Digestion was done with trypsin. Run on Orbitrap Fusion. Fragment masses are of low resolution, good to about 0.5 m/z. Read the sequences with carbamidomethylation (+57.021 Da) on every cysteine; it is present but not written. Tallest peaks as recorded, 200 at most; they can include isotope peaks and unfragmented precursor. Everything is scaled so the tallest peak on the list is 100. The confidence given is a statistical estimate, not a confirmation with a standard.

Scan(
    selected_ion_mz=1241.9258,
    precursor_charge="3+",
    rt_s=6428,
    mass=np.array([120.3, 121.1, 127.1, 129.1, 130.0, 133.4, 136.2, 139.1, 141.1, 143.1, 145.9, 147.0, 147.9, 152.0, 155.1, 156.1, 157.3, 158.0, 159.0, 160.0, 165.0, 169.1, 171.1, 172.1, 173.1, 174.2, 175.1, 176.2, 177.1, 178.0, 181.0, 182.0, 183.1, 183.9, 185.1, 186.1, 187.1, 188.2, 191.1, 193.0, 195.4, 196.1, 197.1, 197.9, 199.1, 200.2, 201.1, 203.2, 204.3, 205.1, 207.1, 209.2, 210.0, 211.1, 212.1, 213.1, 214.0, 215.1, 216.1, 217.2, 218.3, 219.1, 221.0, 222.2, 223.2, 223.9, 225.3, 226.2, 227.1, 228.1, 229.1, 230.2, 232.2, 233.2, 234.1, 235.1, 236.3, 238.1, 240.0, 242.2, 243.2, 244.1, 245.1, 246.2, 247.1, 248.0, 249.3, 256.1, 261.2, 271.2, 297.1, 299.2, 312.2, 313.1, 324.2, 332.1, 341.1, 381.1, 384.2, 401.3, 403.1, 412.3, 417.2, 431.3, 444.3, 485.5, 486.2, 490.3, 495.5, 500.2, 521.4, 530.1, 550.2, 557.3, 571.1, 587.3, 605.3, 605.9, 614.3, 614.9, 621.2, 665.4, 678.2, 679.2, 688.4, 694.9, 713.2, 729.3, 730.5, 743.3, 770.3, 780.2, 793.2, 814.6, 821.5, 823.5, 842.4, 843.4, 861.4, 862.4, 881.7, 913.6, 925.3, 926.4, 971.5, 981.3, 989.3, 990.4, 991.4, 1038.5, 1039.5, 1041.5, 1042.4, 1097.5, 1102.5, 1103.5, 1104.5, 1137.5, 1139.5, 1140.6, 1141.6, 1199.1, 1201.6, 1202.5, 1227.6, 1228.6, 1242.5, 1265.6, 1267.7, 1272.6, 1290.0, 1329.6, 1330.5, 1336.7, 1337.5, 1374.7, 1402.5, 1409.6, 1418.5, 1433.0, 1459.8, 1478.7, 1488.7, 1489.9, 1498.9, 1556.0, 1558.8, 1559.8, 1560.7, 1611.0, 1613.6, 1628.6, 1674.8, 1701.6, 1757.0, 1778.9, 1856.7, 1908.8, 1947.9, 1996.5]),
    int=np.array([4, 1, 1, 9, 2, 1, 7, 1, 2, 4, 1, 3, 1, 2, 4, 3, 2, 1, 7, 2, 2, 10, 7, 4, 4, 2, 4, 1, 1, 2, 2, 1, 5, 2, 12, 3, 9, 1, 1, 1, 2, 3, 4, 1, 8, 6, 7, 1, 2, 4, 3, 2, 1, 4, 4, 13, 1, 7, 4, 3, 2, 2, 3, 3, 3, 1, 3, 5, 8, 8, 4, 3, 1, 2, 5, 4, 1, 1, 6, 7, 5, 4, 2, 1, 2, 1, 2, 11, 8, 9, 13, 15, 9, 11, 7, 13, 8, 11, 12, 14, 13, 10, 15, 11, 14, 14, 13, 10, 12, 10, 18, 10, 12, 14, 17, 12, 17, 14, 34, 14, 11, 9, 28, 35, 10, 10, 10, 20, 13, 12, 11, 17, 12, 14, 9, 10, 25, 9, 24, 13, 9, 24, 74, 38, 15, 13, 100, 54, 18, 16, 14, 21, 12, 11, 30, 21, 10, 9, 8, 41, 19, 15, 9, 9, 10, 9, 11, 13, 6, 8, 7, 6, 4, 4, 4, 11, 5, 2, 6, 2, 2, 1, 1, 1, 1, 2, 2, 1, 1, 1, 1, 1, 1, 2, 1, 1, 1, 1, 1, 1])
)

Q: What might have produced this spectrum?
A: RVGTAEEVAGAVSFLASEDASYIAGAVIPVDGGM[+15.9949]GM[+15.9949]GH
Confidence: 0.99

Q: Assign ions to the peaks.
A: y2+ 213.1, y4+ 417.2, y6+ 621.2, y7+ 678.2, y8+ 793.2, y10+ 989.3, y10++ 495.5, y11+ 1102.5, y12+ 1201.6, y13+ 1272.6, y14+ 1329.6, y14++ 665.4, b2+ 256.1, b3+ 313.1, b7+ 743.3, b8+ 842.4, b9+ 913.6, b11+ 1041.5, b11++ 521.4, b12+ 1140.6, b13+ 1227.6, b14+ 1374.7, b14++ 688.4, b16++ 780.2, b17++ 823.5, b20++ 981.3, a1+ 129.1, a2+ 228.1, b6+ or b13++ 614.3, imm Y 136.2, b8+ iso1 843.4, y10+ iso1 990.4, b11+ iso1 1042.4, y11+ iso1 1103.5, b12+ iso1 1141.6, b13+ iso1 1228.6, y14+ iso1 1330.5

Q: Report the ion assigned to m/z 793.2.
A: You are looking at y8+ at m/z 793.2, which corresponds to the last 8 residues (DGGMGMGH), charge 1+.